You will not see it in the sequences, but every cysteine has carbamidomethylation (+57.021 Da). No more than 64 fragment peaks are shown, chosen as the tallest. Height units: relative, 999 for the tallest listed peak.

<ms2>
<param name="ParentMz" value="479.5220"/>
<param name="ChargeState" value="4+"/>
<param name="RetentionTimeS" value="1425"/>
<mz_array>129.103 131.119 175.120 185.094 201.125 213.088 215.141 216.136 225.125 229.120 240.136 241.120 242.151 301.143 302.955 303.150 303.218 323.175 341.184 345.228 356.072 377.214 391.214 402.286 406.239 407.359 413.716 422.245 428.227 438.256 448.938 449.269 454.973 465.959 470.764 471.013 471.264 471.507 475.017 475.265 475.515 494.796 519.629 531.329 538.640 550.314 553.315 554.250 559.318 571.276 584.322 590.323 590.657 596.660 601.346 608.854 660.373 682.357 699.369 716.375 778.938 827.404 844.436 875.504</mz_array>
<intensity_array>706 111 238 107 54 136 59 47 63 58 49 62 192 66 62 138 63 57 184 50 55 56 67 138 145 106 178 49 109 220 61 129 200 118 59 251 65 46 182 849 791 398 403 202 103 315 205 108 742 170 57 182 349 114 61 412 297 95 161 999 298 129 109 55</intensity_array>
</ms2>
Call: KETPDKVELSKEEVKR (confidence 0.99)
Modified residues: none
Formula: C82H143N23O29
Explained intensity: 58%
Cleavages seen: 12 of 15
Protein: Periodic tryptophan protein 1 homolog (PWP1, Q13610)
Location: 19-34
Measured neutral mass: 1914.059 Da
Peaks accounted for: y1 175.120 | y2 303.218 | y3 402.286 | y4 531.329 | y5 660.373 | y7 875.504 | y7++ 438.256 | y8++ 494.796 | y9++ 559.318 | y10++ 608.854 | y10+++ 406.239 | y11+++ 448.938 | y13++ 778.938 | y13+++ 519.629 | y14+++ 553.315 | b5 571.276 | b6 699.369 | y9-H2O++ 550.314 | b2-H2O 240.136 | b2-NH3 241.120 | b3-H2O 341.184 | b5-NH3 554.250 | b7-NH3++ 391.214 | prec-H2O++++ 475.017 | prec-NH3++++ 475.265 | internal PD-CO 185.094 | internal LS 201.125 | internal PD 213.088 | internal SK 216.136 | internal VE 229.120 | prec-NH3++++ isotope 475.515

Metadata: This sample is of Homo sapiens origin. The spectra were recorded with HCD fragmentation.